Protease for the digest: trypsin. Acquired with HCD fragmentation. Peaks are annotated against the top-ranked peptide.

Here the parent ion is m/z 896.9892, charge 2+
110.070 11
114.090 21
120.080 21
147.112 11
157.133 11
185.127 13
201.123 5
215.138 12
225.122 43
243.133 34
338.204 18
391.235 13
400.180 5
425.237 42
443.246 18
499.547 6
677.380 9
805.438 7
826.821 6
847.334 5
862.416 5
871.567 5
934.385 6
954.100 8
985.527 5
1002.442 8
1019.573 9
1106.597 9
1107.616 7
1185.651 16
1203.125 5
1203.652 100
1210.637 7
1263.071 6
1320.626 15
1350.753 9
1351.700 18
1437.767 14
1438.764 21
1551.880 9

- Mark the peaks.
  y1+: 147.112
y7+: 677.380
y8+: 805.438
y10+: 1019.573
y11+: 1106.597
y12+: 1203.652
y14+: 1437.767
b2+: 243.133
b4+: 443.246
y12-H2O+: 1185.651
b2-H2O+: 225.122
b3-H2O+: 338.204
b4-H2O+: 425.237
a1+: 114.090
a2+: 215.138
internal LS: 201.123
imm(F): 120.080
y14+ isotope: 1438.764

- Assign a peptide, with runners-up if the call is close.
  [Acetyl]-VTLSFPSTLQTGTGTLK (confidence 99%)

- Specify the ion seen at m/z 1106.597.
  m/z 1106.597 = y11+; the last 11 residues (STLQTGTGTLK), charge 1+.

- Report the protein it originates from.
  Puromycin-sensitive aminopeptidase-like protein (NPEPPSL1, A6NEC2), residues 129 to 145 (other genes whose proteins hold it: 1).

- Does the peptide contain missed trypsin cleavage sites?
  No.